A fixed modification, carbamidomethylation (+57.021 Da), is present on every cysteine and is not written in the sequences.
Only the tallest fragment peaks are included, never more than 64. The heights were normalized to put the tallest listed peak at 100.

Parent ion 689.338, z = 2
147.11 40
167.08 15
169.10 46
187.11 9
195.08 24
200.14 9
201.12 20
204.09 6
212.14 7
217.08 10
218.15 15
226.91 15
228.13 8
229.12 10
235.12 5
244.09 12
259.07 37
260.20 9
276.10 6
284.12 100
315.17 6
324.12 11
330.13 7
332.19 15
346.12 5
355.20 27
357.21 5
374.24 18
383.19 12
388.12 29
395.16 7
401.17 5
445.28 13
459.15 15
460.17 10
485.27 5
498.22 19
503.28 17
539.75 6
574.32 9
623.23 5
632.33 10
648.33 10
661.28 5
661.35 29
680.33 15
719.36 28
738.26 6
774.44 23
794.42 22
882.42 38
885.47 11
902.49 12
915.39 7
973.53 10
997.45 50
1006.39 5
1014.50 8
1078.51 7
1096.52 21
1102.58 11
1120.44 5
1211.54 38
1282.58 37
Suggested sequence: QM[Oxidation]EAQLSELNAK
Chance of being right: 99%
PTMs: oxidation on M2
Intensity explained: 31%
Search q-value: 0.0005
Peaks accounted for:
147.11 40 y(1)+
167.08 15 none
169.10 46 none
187.11 9 none
195.08 24 none
200.14 9 y(2)-H2O+
201.12 20 y(2)-NH3+
204.09 6 none
212.14 7 none
217.08 10 none
218.15 15 y(2)+
226.91 15 none
228.13 8 none
229.12 10 none
235.12 5 none
244.09 12 none
259.07 37 b(2)-NH3+
260.20 9 none
276.10 6 b(2)+
284.12 100 none
315.17 6 y(3)-NH3+
324.12 11 none
330.13 7 none
332.19 15 y(3)+
346.12 5 none
355.20 27 none
357.21 5 none
374.24 18 none
383.19 12 none
388.12 29 b(3)-NH3+
395.16 7 none
401.17 5 none
445.28 13 y(4)+
459.15 15 b(4)-NH3+
460.17 10 none
485.27 5 none
498.22 19 none
503.28 17 none
539.75 6 none
574.32 9 y(5)+
623.23 5 none
632.33 10 none
648.33 10 none
661.28 5 none
661.35 29 y(6)+
680.33 15 precursor-H2O++
719.36 28 none
738.26 6 none
774.44 23 y(7)+
794.42 22 none
882.42 38 none
885.47 11 y(8)-NH3+
902.49 12 y(8)+
915.39 7 b(8)-H2O+
973.53 10 y(9)+
997.45 50 none
1006.39 5 none
1014.50 8 none
1078.51 7 none
1096.52 21 none
1102.58 11 y(10)+
1120.44 5 none
1211.54 38 none
1282.58 37 none

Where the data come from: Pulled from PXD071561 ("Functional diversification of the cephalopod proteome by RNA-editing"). The sample is from Doryteuthis pealeii. Proteolysis: trypsin. Spectra were recorded on Orbitrap Exploris 480 using HCD fragmentation.